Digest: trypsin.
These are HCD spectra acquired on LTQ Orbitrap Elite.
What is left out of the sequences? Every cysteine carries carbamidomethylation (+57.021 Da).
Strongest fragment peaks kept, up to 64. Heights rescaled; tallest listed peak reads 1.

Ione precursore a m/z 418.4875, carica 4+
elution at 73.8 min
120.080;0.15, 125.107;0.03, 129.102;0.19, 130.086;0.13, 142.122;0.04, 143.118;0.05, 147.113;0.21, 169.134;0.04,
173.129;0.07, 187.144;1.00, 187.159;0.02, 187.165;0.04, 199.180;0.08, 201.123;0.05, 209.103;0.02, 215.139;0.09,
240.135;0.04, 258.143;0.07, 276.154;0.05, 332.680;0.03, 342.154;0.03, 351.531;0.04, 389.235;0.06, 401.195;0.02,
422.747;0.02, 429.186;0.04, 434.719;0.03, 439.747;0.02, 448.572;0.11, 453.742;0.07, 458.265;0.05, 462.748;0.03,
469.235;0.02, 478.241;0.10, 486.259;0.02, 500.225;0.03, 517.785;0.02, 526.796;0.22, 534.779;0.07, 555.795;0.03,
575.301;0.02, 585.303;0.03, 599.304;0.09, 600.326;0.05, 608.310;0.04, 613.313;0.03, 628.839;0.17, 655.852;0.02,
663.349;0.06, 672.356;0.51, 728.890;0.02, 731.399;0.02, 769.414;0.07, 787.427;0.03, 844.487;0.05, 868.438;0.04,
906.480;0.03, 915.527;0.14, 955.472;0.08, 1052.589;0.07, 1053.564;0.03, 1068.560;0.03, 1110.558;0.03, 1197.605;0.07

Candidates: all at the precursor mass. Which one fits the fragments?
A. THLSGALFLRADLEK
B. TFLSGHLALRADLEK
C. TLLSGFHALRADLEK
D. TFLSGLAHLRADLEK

Answer: C

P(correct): 99%
Explained peaks: 120.080 [imm. F]; 129.102 [y1-H2O]; 130.086 [y1-NH3]; 147.113 [y1]; 173.129 [internal-LS-CO]; 187.144 [a2]; 201.123 [internal-LS]; 209.103 [internal-HA]; 215.139 [b2]; 258.143 [y2-H2O]; 276.154 [y2]; 342.154 [internal-GFH]; 351.531 [y9+++]; 389.235 [y3]; 422.747 [y7++]; 429.186 [internal-SGFH]; 448.572 [y12+++]; 458.265 [y8++]; 486.259 [y13+++]; 517.785 [y9-H2O++]; 526.796 [y9++]; 575.301 [y5]; 600.326 [y10++]; 628.839 [y11++]; 663.349 [y12-H2O++]; 672.356 [y12++]; 728.890 [y13++]; 731.399 [y6]; 844.487 [y7]; 915.527 [y8]; 1052.589 [y9]